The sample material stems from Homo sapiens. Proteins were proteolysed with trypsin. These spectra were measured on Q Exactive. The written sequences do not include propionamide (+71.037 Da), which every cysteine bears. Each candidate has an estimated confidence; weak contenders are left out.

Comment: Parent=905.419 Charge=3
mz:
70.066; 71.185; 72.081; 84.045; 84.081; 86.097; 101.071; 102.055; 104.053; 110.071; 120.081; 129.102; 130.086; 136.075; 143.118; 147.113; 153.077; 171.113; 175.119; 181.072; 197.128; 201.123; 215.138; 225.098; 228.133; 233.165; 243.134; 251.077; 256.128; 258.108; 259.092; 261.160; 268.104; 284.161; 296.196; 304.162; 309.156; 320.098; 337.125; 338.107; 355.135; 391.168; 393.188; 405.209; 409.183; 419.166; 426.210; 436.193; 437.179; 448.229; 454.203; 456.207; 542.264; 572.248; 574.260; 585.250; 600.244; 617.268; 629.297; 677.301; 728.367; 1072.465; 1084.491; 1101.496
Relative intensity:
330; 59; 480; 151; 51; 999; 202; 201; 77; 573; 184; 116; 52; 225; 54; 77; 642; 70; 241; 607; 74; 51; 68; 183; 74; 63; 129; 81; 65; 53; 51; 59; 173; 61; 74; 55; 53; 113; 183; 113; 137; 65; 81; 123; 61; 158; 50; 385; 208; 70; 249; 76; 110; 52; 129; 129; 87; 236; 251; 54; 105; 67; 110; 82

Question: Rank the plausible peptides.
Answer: (+43.01)-HSSVYPTQEELEAVQNMVSHTER
Chance of being right: 0.90
Other candidates: none found

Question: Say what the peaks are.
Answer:
70.066	immonium P
72.081	immonium V
84.045	immonium E-H2O
86.097	immonium L/I
101.071	immonium Q
102.055	immonium E
104.053	immonium M
110.071	immonium H
136.075	immonium Y
143.118	internal AV-CO
153.077	a(1)
171.113	internal AV
175.119	y(1)
181.072	b(1)
215.138	internal EL-CO
225.098	internal SH
228.133	internal VQ
243.134	internal EL
258.108	internal QE
259.092	internal EE
268.104	b(2)
304.162	y(2)
337.125	b(3)-H2O
355.135	b(3)
405.209	y(3)
426.210	a(4)
436.193	b(4)-H2O
454.203	b(4)
456.207	internal PTQE
542.264	y(4)
585.250	internal PTQEE
617.268	b(5)
629.297	y(5)
728.367	y(6)
1072.465	b(9)
1084.491	y(9)-NH3

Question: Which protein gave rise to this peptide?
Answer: Interleukin enhancer-binding factor 3 (ILF3, Q12906), residues 18 to 40.

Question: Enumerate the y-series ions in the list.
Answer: y1, y2, y3, y4, y5 and y6.

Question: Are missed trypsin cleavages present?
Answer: Zero missed sites.